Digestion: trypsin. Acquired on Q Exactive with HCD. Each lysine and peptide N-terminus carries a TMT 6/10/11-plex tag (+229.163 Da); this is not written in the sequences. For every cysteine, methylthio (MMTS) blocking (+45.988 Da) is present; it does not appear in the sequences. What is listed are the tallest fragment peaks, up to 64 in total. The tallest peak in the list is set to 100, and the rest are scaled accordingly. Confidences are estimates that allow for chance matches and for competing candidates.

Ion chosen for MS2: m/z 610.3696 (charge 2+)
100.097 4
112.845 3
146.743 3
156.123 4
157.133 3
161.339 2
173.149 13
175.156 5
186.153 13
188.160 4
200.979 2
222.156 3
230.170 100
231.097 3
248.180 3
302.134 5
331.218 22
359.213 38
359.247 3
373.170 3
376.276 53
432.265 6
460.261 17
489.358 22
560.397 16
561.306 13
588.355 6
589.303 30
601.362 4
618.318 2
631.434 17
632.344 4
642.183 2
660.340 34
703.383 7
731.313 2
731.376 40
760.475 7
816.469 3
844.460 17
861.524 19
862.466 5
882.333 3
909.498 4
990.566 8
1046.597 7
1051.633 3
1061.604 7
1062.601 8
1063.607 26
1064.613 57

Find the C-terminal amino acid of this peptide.
Lysine [K].

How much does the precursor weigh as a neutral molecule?
1218.725 Da; that is (m/z − 1.00728) times 2.

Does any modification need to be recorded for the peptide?
The answer is no.

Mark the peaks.
376.28 (y1 +K) | 489.36 (y2 +L) | 560.40 (y3 +A) | 631.43 (y4 +A) | 760.48 (y5 +E) | 861.52 (y6 +T) | 359.21 (b1 +E) | 460.26 (b2 +T) | 589.30 (b3 +E) | 660.34 (b4 +A) | 731.38 (b5 +A) | 844.46 (b6 +L) | 359.25 (y1-NH3) | 331.22 (a1) | 432.27 (a2) | 561.31 (a3) | 632.34 (a4) | 703.38 (a5) | 816.47 (a6) | 601.36 (p-H2O(2+)) | 231.10 (int(TE)) | 302.13 (int(TEA)) | 373.17 (int(TEAA)) | 230.17 (cleaved tag)

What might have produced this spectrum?
ETEAALK
Certainty: almost certain, 99%